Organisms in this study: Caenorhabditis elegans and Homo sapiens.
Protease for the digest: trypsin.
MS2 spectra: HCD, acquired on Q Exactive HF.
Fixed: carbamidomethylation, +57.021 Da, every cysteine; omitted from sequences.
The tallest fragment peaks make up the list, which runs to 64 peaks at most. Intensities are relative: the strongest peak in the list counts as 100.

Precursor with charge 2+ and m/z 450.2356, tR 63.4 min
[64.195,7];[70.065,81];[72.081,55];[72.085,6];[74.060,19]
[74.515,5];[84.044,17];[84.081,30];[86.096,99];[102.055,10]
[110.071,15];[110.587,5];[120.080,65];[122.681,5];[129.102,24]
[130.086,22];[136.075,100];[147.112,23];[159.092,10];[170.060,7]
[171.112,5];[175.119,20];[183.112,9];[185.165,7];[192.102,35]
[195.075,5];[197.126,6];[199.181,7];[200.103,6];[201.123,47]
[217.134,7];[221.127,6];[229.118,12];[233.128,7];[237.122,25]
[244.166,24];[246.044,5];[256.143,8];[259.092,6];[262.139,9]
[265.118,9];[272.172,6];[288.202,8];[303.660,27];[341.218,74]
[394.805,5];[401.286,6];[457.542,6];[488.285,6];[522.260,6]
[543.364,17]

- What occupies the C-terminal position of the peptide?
  K (lysine).

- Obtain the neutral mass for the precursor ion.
  Using (m/z − 1.00728) × 2, the mass is 898.457 Da.

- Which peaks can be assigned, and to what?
  147.112 -> y1 +K | 244.166 -> y2 +P | 341.218 -> y3 +P | 488.285 -> y4 +F | 265.118 -> b2 +YT | 129.102 -> y1-18 | 130.086 -> y1-17 | 237.122 -> a2 | 70.065 -> P immonium | 74.060 -> T immonium | 84.081 -> K-17 immonium | 120.080 -> F immonium | 136.075 -> Y immonium

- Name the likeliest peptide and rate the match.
  YTFFPPK, good, 95%

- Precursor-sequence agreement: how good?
  The deviation from the calculated m/z of 450.2367 is -2.5 ppm.

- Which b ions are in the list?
  b2.

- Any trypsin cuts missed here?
  No site was missed.